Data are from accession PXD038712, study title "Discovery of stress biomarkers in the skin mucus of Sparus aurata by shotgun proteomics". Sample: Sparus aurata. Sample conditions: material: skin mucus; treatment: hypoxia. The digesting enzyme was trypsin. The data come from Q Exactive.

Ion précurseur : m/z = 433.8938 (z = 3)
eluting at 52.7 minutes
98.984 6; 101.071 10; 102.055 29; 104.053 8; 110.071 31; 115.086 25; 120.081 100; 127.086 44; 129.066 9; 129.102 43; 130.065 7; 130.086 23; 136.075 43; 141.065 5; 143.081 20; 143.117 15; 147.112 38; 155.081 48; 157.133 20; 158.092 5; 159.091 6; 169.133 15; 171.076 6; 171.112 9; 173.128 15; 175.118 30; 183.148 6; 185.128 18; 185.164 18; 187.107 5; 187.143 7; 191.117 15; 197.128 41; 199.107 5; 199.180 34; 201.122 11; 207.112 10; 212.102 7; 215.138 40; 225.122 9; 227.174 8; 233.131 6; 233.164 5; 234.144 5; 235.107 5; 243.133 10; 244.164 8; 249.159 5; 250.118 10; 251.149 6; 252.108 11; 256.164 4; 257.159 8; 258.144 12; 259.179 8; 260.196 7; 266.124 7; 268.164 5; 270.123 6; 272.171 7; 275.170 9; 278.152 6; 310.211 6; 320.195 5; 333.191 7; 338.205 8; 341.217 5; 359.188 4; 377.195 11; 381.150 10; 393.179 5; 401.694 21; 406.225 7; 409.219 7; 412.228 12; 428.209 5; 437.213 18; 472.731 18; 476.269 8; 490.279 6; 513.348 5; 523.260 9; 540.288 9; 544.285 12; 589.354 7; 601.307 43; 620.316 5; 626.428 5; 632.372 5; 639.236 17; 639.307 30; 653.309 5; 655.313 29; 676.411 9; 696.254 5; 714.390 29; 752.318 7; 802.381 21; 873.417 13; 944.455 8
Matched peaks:
101.071	Imm-Q
102.055	a1
110.071	Imm-H
120.081	Imm-F
129.102	y1-18
130.086	y1-17
147.112	y1
215.138	a2
225.122	b2-18
243.133	b2
256.164	int(IAA)
257.159	y2-18
258.144	y2-17
275.170	y2
338.205	b3-18
381.150	int(DQH)
393.179	y6-17^2
401.694	y6^2
412.228	y3
428.209	y7-18^2
437.213	y7^2
472.731	y8^2
523.260	y4-17
540.288	y4
655.313	y5
802.381	y6
873.417	y7
944.455	y8
Best candidate: ELIAAFDQHQK
Confidence: 99%
Theoretical neutral mass: 1298.6619 Da | Precursor error: -1.8 ppm | Matched intensity: 39% | Backbone bonds with an ion: 9 of 10 | Protein: Citramalyl-CoA lyase, mitochondrial (CLYBL, A0A671U6K9) | Organism: Sparus aurata | Measured neutral mass: 1298.660 Da | Residues the ladder does not order: E1-L2